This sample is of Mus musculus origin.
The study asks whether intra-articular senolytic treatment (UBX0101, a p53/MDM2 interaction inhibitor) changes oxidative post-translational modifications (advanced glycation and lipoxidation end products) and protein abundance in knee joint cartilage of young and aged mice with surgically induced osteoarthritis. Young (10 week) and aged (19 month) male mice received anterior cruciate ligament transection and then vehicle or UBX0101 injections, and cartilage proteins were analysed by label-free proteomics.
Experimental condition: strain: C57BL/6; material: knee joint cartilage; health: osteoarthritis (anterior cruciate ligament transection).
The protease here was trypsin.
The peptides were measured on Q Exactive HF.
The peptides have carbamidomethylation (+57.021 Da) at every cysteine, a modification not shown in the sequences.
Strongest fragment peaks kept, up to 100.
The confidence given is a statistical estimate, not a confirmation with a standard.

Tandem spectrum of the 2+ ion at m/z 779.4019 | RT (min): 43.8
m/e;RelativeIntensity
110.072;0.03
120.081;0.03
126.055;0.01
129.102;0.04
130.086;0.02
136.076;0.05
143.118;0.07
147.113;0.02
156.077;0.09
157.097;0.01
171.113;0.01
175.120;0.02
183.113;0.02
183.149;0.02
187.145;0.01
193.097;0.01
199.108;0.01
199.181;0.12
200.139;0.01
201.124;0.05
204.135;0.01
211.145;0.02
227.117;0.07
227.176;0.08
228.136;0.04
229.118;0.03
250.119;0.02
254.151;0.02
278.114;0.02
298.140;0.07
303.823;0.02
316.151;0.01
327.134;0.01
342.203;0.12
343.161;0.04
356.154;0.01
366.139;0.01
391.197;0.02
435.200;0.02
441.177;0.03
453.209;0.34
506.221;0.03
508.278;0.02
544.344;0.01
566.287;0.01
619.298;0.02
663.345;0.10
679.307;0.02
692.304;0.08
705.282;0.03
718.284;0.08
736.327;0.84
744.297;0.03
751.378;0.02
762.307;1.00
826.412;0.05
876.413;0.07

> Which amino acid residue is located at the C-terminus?
Histidine [H].

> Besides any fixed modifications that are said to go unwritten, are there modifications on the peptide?
No.

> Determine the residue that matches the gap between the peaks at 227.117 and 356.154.
Here the gap is 129.037, a match for glutamate (E) with its residue mass of 129.043.

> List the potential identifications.
IIDINYYPIPEAH (confidence 99%)

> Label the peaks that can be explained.
H immonium (110.072), Y immonium (136.076), y1 (156.077), a2 (199.181), y2 (227.117), b2 (227.176), internal PEA (298.140), b3 (342.203), internal DIN (343.161), y3 (356.154), internal INY (391.197), y4-H2O (435.200), internal NYY (441.177), y4 (453.209), internal DINY (506.221), internal PIPEA (508.278), y5 (566.287), y6 (663.345), y7 (826.412)

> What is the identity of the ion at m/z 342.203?
The peak at m/z 342.203 is the ion b3, which here means the first 3 residues (IID), charge 1+.

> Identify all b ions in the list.
b2 and b3.

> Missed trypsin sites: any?
Zero missed sites.